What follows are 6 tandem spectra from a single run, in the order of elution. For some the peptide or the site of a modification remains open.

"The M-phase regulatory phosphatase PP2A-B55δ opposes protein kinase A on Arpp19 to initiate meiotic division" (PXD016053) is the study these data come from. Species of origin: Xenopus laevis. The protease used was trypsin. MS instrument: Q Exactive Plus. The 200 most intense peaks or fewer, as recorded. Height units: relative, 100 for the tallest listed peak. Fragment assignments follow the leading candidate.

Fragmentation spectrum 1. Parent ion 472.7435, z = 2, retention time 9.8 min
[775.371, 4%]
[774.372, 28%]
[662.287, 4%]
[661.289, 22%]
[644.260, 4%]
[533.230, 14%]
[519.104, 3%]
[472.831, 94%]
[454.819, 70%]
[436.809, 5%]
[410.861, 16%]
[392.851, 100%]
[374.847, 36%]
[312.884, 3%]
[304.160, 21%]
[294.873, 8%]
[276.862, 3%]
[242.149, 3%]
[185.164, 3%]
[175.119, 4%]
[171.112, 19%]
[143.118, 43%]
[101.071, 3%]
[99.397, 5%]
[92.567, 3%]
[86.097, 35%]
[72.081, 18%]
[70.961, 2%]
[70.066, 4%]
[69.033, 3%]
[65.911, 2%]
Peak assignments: 72.081 V immonium; 86.097 L/I immonium; 101.071 Q immonium; 143.118 a2; 171.112 b2; 175.119 y1; 242.149 int. LQ; 304.160 y2; 533.230 y4; 644.260 y5-NH3; 661.289 y5; 662.287 y5 isotope; 774.372 y6; 775.371 y6 isotope
Peptide: AVLQNDER (99%)

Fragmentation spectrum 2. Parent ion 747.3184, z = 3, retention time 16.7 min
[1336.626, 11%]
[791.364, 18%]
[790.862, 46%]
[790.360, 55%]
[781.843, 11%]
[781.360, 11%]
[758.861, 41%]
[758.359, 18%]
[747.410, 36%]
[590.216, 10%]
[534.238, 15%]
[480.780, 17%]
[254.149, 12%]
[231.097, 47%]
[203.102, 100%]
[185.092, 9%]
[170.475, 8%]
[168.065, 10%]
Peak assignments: 203.102 y3++; 231.097 b2; 534.238 y4; 590.216 int. PM(ox)ETD; 758.359 y13-CH4SO++; 781.360 y13-H2O++; 781.843 y13-NH3++; 790.360 y13++; 790.862 y13++ isotope; 791.364 y13++ 2nd isotope
Peptide: TEDGEEPM(ox)ETDQVTKEEEK (60%)

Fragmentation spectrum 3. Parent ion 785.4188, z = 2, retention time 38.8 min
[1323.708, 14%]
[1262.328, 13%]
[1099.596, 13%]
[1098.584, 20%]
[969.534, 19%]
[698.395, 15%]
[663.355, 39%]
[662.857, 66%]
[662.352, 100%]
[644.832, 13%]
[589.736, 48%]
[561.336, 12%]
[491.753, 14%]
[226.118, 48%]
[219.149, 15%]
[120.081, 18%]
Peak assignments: 120.081 F immonium; 219.149 a2; 226.118 int. PQ; 561.336 y5; 662.352 y12++; 662.857 y12++ isotope; 663.355 y12++ 2nd isotope; 698.395 y6; 969.534 y9; 1098.584 y10; 1099.596 y10 isotope; 1323.708 y12
Peptide: FVPQETGIHTVSVR (90%)

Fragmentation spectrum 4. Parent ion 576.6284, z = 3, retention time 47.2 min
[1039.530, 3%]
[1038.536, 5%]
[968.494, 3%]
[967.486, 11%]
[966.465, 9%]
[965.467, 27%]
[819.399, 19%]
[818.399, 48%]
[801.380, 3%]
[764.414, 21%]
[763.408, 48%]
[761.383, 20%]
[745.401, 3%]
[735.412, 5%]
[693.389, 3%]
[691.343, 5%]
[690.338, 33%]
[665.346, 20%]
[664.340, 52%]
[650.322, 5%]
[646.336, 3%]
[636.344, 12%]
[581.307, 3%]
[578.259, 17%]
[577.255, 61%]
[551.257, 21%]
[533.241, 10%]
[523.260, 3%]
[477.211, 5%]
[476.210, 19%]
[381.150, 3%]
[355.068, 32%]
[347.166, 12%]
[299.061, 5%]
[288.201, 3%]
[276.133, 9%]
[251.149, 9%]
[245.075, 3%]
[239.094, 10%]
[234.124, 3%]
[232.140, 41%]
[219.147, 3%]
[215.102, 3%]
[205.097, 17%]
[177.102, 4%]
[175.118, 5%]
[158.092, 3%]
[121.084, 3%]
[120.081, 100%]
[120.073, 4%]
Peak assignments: 120.081 F immonium; 121.084 F immonium isotope; 158.092 y1-NH3; 175.118 y1; 177.102 int. FG-CO; 205.097 int. FG; 232.140 y2; 245.075 int. ED; 251.149 b2; 276.133 b6++; 347.166 y3; 381.150 int. HGAD; 476.210 y4; 477.211 y4 isotope; 523.260 a6; 533.241 b6-H2O; 551.257 b6; 636.344 a7; 664.340 b7; 665.346 b7 isotope; 690.338 y6; 691.343 y6 isotope; 735.412 a8; 745.401 b8-H2O; 761.383 y7; 763.408 b8; 764.414 b8 isotope; 818.399 y8; 819.399 y8 isotope; 965.467 y9; 966.465 y9 isotope; 1038.536 b11; 1039.530 b11 isotope
Peptide: IHGADGLVFGALTEDGR (99%)

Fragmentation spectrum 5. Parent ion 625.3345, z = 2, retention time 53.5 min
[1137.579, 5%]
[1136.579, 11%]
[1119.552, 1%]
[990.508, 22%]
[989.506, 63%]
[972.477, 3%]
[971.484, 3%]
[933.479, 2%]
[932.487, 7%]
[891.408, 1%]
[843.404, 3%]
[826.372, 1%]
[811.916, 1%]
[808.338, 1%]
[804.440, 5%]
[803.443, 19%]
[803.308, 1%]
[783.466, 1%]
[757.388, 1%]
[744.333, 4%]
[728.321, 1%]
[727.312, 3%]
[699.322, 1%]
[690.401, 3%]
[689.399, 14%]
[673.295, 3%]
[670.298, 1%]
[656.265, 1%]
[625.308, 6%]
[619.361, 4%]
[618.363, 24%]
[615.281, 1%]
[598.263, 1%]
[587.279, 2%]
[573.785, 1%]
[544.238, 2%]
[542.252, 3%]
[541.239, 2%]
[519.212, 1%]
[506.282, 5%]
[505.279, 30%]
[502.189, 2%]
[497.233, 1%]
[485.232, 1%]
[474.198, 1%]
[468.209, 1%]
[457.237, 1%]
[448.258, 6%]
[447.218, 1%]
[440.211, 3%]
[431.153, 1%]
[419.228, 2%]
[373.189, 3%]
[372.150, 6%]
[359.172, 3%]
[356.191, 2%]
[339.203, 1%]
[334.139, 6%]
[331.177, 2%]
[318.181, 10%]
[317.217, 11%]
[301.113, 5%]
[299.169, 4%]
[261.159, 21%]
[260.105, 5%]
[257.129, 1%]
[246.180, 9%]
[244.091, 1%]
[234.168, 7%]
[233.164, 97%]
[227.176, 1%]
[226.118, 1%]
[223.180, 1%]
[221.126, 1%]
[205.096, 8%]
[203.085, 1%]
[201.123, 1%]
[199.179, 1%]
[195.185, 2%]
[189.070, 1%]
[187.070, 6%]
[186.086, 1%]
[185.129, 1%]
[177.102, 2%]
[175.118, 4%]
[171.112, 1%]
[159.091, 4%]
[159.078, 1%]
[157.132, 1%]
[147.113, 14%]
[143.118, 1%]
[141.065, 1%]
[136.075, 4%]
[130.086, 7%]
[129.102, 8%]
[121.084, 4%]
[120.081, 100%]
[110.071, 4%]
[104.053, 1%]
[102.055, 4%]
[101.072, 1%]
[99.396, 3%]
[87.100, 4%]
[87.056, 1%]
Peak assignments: 87.056 N immonium; 102.055 E immonium; 104.053 M immonium; 120.081 F immonium; 121.084 F immonium isotope; 129.102 y1-H2O; 130.086 y1-NH3; 143.118 int. LG-CO; 147.113 y1; 157.132 int. AL-CO; 159.078 int. GE-CO; 171.112 int. LG; 177.102 int. FG-CO; 185.129 int. AL; 186.086 int. NA; 187.070 int. GE; 189.070 int. GM; 203.085 int. MA; 205.096 int. FG; 233.164 a2; 234.168 a2 isotope; 244.091 int. EN; 246.180 y2; 260.105 int. GMA; 261.159 b2; 299.169 int. NAL; 301.113 int. GEN; 317.217 y3; 318.181 b3; 334.139 int. FGE; 356.191 int. NALG; 359.172 int. GMAV; 372.150 int. GENA; 373.189 int. ALGM; 419.228 a4; 447.218 b4; 448.258 y4; 505.279 y5; 506.282 y5 isotope; 544.238 b5-NH3; 615.281 b6-NH3; 618.363 y6; 619.361 y6 isotope; 689.399 y7; 690.401 y7 isotope; 803.443 y8; 804.440 y8 isotope; 932.487 y9; 972.477 y10-NH3; 989.506 y10; 990.508 y10 isotope; 1119.552 y11-NH3; 1136.579 y11; 1137.579 y11 isotope
Peptide: LFGENALGMAVK (99%)

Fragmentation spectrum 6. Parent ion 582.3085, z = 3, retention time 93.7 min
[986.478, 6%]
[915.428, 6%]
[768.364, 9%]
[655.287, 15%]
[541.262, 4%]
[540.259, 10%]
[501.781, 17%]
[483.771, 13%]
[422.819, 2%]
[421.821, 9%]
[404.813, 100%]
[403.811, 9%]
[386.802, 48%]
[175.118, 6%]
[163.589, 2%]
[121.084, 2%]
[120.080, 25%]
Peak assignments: 120.080 F immonium; 121.084 F immonium isotope; 175.118 y1; 540.259 y4; 541.262 y4 isotope; 655.287 y5; 768.364 y6; 915.428 y7; 986.478 y8
Peptide: LGLVTFQAFIDFMSR (90%)